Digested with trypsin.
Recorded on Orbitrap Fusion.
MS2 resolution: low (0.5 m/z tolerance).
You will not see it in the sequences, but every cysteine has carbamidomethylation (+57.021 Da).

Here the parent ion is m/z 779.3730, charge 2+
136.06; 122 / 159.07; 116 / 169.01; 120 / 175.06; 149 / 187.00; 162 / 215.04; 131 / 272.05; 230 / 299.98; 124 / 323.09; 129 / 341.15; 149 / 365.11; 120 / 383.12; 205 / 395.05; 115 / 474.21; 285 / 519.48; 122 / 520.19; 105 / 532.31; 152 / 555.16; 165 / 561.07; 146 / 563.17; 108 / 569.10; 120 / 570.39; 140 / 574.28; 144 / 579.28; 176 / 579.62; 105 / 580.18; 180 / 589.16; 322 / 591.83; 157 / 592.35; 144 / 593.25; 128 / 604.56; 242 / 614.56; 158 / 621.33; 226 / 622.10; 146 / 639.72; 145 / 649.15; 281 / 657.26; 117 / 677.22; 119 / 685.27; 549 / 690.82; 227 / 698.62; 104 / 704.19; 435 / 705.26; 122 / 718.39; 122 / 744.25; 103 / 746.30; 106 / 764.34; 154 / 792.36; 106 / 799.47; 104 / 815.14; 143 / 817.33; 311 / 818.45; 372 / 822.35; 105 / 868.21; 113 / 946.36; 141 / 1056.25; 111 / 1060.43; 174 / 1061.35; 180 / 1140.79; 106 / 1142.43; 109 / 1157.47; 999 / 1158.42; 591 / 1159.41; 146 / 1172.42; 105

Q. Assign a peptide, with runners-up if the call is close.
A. EGITPNEIDDAIDR
How sure: 99%

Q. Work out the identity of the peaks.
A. y1 175.06 | y4 474.21 | y5 589.16 | y6 704.19 | y7 817.33 | y8 946.36 | y9 1060.43 | y10 1157.47 | y10 2+ 579.28 | b2 187.00 | b3 299.98 | b2-H2O 169.01 | b4-H2O 383.12 | a2 159.07 | a3 or y2-H2O 272.05 | y6 isotope 705.26 | y10 isotope 1158.42

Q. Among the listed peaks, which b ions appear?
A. b2 and b3.

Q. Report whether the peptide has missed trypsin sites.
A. No missed sites.

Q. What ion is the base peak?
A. m/z 1157.47: y10, the last 10 residues (PNEIDDAIDR), charge 1+.

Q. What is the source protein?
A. ATP-dependent zinc metalloprotease FtsH (ftsH, Q10ZF7), residues 429 to 442.